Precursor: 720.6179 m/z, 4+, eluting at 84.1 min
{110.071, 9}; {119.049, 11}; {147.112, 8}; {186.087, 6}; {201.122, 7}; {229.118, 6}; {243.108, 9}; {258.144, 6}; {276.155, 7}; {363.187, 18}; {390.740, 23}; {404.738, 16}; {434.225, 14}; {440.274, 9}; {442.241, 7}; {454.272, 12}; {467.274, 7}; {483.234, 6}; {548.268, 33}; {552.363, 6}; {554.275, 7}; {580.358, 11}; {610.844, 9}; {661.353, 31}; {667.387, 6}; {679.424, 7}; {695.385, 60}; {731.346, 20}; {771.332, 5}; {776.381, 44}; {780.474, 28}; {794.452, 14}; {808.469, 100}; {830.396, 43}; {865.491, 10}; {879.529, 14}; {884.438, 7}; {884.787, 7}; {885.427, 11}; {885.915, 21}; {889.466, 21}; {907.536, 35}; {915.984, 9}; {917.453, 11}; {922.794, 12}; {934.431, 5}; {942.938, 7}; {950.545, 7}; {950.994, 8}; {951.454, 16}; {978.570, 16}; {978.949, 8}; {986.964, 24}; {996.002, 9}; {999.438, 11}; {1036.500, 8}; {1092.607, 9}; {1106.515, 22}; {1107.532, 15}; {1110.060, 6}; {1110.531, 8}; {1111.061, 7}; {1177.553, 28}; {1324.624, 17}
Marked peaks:
mz,ion
110.071,Imm-H
147.112,y1+
186.087,internal-AN
201.122,a2+
229.118,b2+
243.108,internal-NQ
258.144,a3+
276.155,y2+
363.187,y3+
404.738,b8++
434.225,y4+
442.241,b4+
454.272,b9++
483.234,internal-PTHF
548.268,y5+
554.275,internal-PTHFA
610.844,b12++
661.353,y6+
667.387,a7+
695.385,b7+
731.346,y13++
776.381,y7+
780.474,a8+
808.469,b8+
830.396,y15++
885.427,y16-H2O++
885.915,y16-NH3++
889.466,y8+
907.536,b9+
915.984,b18++
922.794,y26+++
942.938,y17-NH3++
951.454,y17++
978.570,b10+
986.964,y18++
996.002,b19++
1036.500,y19++
1092.607,b11+
1106.515,y10+
1110.060,b21++
1177.553,y11+
1324.624,y12+
First choice: IDGRPVGIVANQPTHFAGC[Carbamidomethyl]LDINASEK
Match probability: 0.99
Could also be: none found
Precursor mass error: +1.0 ppm | From protein: Biotin-dependent acetyl-/propionyl-coenzyme A carboxylase beta5 subunit (accD5, P9WQH7) | Position in protein: 344-370 | Species: Mycobacterium tuberculosis

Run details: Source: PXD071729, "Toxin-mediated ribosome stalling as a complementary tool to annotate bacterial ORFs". The biological source of the sample is Mycobacterium tuberculosis H37Rv. Proteins were proteolysed with trypsin. The measurements were made on Orbitrap Eclipse.